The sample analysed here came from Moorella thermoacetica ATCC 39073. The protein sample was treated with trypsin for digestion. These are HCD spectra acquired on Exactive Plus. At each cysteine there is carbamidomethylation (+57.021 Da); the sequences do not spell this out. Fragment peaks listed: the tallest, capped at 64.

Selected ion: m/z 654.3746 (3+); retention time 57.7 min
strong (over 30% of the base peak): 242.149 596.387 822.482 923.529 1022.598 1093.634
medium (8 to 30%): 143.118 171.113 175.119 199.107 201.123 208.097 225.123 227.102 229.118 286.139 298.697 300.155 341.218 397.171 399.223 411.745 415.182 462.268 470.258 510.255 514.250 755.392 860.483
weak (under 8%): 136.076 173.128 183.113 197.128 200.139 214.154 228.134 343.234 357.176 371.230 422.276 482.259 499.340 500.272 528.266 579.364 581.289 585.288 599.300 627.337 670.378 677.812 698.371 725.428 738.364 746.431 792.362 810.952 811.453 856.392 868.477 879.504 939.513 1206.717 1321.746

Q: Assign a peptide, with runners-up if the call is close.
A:
1) LQVEGLDIAVTPEPPVKR	very strong

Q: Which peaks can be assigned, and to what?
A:
- 143.118: int. GL-CO
- 171.113: int. GL
- 173.128: int. VT-CO
- 175.119: y1
- 183.113: int. VT-H2O
- 197.128: int. PV
- 199.107: int. TP
- 200.139: int. QV-CO
- 201.123: int. VT
- 214.154: a2
- 225.123: b2-NH3
- 227.102: int. PE
- 228.134: int. QV
- 229.118: int. VE
- 242.149: b2
- 286.139: int. VEG
- 298.697: y5^2
- 300.155: int. EGL
- 341.218: b3
- 357.176: int. QVE
- 399.223: int. VEGL
- 411.745: y7^2
- 415.182: int. EGLD
- 422.276: int. PPVK
- 462.268: y8^2
- 470.258: b4
- 510.255: b5-NH3
- 579.364: y5-NH3
- 596.387: y5
- 725.428: y6
- 738.364: b7-NH3
- 746.431: y14^2
- 755.392: b7
- 810.952: y15^2
- 811.453: y15^2 13C
- 822.482: y7
- 860.483: y16^2
- 868.477: b8
- 923.529: y8
- 939.513: b9
- 1022.598: y9
- 1093.634: y10
- 1206.717: y11
- 1321.746: y12

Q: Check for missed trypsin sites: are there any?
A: 1: after K17.

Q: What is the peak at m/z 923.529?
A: m/z 923.529 is labelled y8, which refers to the last 8 residues (TPEPPVKR), charge 1+.

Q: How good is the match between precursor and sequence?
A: We calculate m/z 654.3737, so the error is +1.3 ppm.

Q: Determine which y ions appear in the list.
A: y1, y5, y6, y7, y8, y9, y10, y11, y12, y14, y15 and y16.